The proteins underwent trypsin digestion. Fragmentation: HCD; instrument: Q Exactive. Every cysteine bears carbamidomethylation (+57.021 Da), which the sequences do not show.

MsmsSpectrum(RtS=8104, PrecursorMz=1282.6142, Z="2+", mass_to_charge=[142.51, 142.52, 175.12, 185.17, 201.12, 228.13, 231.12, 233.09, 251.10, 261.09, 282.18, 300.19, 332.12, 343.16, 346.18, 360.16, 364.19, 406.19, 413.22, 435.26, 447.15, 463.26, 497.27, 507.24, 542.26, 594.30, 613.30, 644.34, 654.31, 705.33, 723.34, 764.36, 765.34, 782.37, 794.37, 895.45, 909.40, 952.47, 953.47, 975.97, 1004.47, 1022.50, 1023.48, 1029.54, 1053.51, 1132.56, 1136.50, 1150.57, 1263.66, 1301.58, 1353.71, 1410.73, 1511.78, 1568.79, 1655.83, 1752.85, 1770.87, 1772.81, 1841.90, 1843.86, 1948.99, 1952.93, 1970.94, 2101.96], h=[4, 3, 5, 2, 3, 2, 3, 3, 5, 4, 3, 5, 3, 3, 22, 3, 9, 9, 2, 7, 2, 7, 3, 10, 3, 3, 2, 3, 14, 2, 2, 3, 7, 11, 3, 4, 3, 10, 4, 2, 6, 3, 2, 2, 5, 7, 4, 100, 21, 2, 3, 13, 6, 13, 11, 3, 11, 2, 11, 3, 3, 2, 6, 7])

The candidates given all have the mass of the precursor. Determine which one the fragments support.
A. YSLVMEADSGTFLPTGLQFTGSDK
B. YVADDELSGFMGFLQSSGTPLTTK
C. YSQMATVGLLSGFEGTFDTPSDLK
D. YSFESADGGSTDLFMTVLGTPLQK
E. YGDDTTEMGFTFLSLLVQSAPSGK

YSLVMEADSGTFLPTGLQFTGSDK, option A.

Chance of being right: 99%
Explained peaks: 406.19 y4 | 507.24 y5 | 654.31 y6 | 782.37 y7 | 895.45 y8 | 952.47 y9 | 1053.51 y10 | 1150.57 y11 | 1263.66 y12 | 1410.73 y13 | 1511.78 y14 | 1568.79 y15 | 1655.83 y16 | 1770.87 y17 | 1841.90 y18 | 1970.94 y19 | 2101.96 y20 | 251.10 b2 | 364.19 b3 | 463.26 b4 | 594.30 b5 | 723.34 b6 | 794.37 b7 | 909.40 b8 | 1301.58 b12 | 764.36 y7-H2O | 765.34 y7-NH3 | 1132.56 y11-H2O | 1752.85 y17-H2O | 1952.93 y19-H2O | 233.09 b2-H2O | 346.18 b3-H2O | 705.33 b6-H2O | 1136.50 b11-H2O | 435.26 a4 | 201.12 internal-SL | 231.12 internal-VM | 261.09 internal-ME | 282.18 internal-SLV-H2O | 300.19 internal-SLV | 360.16 internal-VME | 447.15 internal-MEAD | 497.27 internal-PTGLQ | 644.34 internal-PTGLQF